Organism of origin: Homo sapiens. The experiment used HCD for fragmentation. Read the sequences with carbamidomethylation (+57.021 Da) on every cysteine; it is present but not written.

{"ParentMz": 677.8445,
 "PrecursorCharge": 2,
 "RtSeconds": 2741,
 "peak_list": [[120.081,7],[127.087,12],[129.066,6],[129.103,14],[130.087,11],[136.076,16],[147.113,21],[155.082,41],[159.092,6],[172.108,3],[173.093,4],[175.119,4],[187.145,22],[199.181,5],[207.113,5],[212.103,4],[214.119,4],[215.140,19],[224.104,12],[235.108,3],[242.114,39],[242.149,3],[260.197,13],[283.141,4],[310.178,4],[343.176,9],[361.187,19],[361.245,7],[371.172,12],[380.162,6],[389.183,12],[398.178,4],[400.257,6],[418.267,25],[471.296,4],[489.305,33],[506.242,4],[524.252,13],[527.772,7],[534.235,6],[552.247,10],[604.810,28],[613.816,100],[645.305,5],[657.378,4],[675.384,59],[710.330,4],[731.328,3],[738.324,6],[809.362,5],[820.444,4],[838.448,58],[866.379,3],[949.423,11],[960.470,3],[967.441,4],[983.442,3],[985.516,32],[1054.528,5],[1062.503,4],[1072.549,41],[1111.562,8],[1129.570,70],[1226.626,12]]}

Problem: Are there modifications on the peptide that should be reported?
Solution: No.

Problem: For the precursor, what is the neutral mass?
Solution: 1353.674 Da, calculated as (m/z − 1.00728) × 2.

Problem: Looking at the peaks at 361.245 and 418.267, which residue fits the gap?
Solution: The distance between the peaks is 57.022, which fits the residue mass of glycine (G), 57.021.

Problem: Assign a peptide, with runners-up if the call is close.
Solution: GAPGSFYWAGTIK (confidence 0.99)

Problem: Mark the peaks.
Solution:
613.82 → y11^2
1129.57 → y10
675.38 → y6
838.45 → y7
155.08 → int(PG)
1072.55 → y9
242.11 → int(PGS)
489.31 → y5
985.52 → y8
604.81 → y11-18^2
418.27 → y4
187.15 → int(TI-28)
147.11 → y1
215.14 → int(TI)
136.08 → immonium Y
129.10 → y1-18
260.20 → y2
224.10 → int(PGS-18)
127.09 → int(PG-28)
389.18 → int(PGSF)
1226.63 → y11
130.09 → y1-17
552.25 → int(PGSFY)
1111.56 → y10-18
527.77 → y9-18^2
361.25 → y3
120.08 → immonium F
738.32 → int(PGSFYW)
129.07 → b2
159.09 → immonium W
400.26 → y4-18
207.11 → int(SF-28)
283.14 → b4
471.30 → y5-18
657.38 → y6-18
820.44 → y7-18
235.11 → int(SF)
866.38 → b8